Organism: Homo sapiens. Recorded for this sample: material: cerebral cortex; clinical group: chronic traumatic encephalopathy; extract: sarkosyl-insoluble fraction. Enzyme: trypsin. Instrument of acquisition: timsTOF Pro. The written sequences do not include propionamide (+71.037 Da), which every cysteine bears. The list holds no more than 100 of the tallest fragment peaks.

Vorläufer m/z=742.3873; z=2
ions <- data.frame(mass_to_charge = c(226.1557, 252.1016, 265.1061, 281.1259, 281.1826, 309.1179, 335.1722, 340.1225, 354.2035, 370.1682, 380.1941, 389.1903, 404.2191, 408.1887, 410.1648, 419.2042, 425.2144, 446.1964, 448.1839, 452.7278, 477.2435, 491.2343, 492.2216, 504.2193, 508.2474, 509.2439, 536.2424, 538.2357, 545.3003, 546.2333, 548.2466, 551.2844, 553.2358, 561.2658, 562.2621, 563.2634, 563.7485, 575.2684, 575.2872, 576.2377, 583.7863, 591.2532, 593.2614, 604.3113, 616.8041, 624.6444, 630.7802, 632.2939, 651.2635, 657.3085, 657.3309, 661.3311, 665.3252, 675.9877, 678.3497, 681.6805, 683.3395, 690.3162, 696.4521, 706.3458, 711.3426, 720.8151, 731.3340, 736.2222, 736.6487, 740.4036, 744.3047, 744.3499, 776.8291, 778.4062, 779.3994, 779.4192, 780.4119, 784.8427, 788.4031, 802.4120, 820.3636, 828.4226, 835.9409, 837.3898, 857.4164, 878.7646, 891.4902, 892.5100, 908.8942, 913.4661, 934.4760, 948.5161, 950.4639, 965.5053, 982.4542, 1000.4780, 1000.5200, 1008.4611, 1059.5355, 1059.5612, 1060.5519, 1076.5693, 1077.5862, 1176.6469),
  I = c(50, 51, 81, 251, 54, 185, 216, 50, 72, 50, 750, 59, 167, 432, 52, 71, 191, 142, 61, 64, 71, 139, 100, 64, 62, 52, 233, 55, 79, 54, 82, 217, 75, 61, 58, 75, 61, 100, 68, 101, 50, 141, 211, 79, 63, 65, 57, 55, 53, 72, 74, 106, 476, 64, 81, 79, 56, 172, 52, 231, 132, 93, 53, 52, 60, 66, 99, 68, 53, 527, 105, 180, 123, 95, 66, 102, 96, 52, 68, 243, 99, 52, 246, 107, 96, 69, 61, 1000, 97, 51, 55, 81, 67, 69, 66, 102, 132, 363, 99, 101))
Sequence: GD[Dehydrated]GPVQGIINFEQK
Match confidence: very likely, 85%
Formula: C66H102N18O21
Calculated mass: 1482.7467 Da
Explained intensity: 47%
Bond coverage: 8 of 13
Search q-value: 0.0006
Protein: Superoxide dismutase [Cu-Zn] (SOD1, P00441)
Species: Homo sapiens
Order not shown by the fragments: G1-P4, E12-K14
What each peak is:
281.1259 a4
309.1179 b4
380.1941 a5
404.2191 y3
408.1887 b5
508.2474 a6
536.2424 b6
551.2844 y4
575.2684 b7-H2O
576.2377 b7-NH3
593.2614 b7
665.3252 y5
678.3497 a8
706.3458 b8
778.4062 y6
802.4120 b9-NH3
891.4902 y7
948.5161 y8
1059.5355 y9-NH3
1076.5693 y9